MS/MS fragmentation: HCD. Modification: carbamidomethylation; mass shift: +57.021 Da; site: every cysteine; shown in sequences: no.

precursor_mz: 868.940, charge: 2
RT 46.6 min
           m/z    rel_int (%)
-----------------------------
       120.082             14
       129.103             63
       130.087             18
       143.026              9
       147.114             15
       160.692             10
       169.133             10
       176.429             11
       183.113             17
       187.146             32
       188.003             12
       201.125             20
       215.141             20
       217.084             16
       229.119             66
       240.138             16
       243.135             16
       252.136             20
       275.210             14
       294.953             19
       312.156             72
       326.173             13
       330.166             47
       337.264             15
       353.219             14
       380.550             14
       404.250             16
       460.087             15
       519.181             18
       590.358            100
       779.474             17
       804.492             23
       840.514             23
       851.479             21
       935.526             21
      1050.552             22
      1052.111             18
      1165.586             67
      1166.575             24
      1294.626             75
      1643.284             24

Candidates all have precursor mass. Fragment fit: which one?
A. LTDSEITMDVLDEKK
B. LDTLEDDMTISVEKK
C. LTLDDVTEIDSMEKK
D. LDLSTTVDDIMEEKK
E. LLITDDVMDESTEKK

Selected: B, LDTLEDDMTISVEKK. How many b and y ions does each candidate match? 5 for A, 11 for B, 5 for C, 4 for D and 3 for E.

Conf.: almost certain
Assignments:
129.10  y1-H2O
130.09  y1-NH3
147.11  y1
187.15  int. TL-CO
201.13  a2
215.14  int. TL
217.08  int. DT
229.12  b2
243.14  int. LE
275.21  y2
312.16  b3-H2O
330.17  b3
404.25  y3
590.36  y5
804.49  y7
935.53  y8
1050.55  y9
1165.59  y10
1294.63  y11